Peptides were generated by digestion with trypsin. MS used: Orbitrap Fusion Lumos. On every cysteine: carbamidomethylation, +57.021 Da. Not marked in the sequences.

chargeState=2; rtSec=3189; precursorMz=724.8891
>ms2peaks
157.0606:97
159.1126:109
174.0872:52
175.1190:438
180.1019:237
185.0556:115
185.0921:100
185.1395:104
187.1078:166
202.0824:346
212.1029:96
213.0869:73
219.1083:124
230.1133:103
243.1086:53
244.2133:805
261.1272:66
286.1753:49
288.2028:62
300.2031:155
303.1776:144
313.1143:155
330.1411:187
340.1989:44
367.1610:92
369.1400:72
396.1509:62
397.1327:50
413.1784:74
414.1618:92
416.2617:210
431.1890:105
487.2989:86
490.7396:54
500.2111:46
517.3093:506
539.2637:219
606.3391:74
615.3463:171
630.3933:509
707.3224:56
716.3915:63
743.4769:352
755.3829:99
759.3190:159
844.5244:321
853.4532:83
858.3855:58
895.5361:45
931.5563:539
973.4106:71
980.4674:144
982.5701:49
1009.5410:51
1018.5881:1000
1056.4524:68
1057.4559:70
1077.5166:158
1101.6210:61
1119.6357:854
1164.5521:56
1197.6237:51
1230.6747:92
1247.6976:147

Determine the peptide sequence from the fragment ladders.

Given a precursor m/z of 724.8891 and a charge of 2+, the neutral mass equals 1447.764 Da.

y ions in order from the C-terminus, measured from water plus a proton (19.018):
y1 175.1190: +156.1012 = R
y2 303.1776: +128.0586 = Q
y3 416.2617: +113.0841 = L/I
y4 517.3093: +101.0476 = T
y5 630.3933: +113.0840 = L/I
y6 743.4769: +113.0836 = L/I
y7 844.5244: +101.0475 = T
y8 931.5563: +87.0319 = S
y9 1018.5881: +87.0318 = S
y10 1119.6357: +101.0476 = T
y11 1247.6976: +128.0619 = Q
From the last y ion up to MH+: 201.07 = a gap that could be N + S

The b-ion series, read from the N-terminus, with a start of 1.007 (one proton):
b2 202.0824: +201.0751 = a gap that could be N + S
b3 330.1411: +128.0587 = Q
b4 431.1890: +101.0479 = T

These singly charged ions give only part of the sequence: [201.0751]QTSSTLLTLQR. L is written for L/I.

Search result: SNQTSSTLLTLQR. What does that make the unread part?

- SN: calculated 201.075, observed 201.0751
Total: 1447.763 Da calculated, 1447.764 Da from the precursor.

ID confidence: 99%
What each peak is:
1018.5881,y9
1119.6357,y10
931.5563,y8
630.3933,y5
517.3093,y4
175.1190,y1
743.4769,y6
202.0824,b2
844.5244,y7
416.2617,y3
330.1411,b3
615.3463,y11-H2O^2+
313.1143,b3-NH3
1247.6976,y11
303.1776,y2
185.0556,b2-NH3
431.1890,b4
230.1133,internal-QT
212.1029,internal-QT-H2O
1230.6747,y11-NH3
414.1618,b4-NH3
413.1784,b4-H2O
1101.6210,y10-H2O
243.1086,internal-NQ
174.0872,a2
500.2111,b5-H2O